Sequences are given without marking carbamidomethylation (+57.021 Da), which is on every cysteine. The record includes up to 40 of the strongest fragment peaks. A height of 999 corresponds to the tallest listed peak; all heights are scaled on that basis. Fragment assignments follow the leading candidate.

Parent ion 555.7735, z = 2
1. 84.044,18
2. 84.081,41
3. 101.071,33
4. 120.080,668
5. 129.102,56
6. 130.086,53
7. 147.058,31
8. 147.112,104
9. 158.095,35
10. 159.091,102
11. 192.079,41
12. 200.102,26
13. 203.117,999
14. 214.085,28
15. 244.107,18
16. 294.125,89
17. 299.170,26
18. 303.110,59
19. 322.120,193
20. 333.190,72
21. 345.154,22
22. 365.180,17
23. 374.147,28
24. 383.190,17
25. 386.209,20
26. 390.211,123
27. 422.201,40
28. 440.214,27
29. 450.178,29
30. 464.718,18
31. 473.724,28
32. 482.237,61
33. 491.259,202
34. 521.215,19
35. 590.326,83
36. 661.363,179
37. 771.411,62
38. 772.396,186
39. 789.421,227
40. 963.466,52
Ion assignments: none made
Likeliest peptide: none found
Observed mass: 1109.532 Da

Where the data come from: The analysed material came from Homo sapiens. 50 µL urine processed by MStern Blotting (PVDF membrane-based 96-well digestion); LC-MS/MS on Q Exactive with data-dependent acquisition. Conditions of this sample: material: urine; time: within 72 hours of birth; extract: MStern Blotting tryptic digest. Protease used: trypsin. These are HCD spectra acquired on Q Exactive.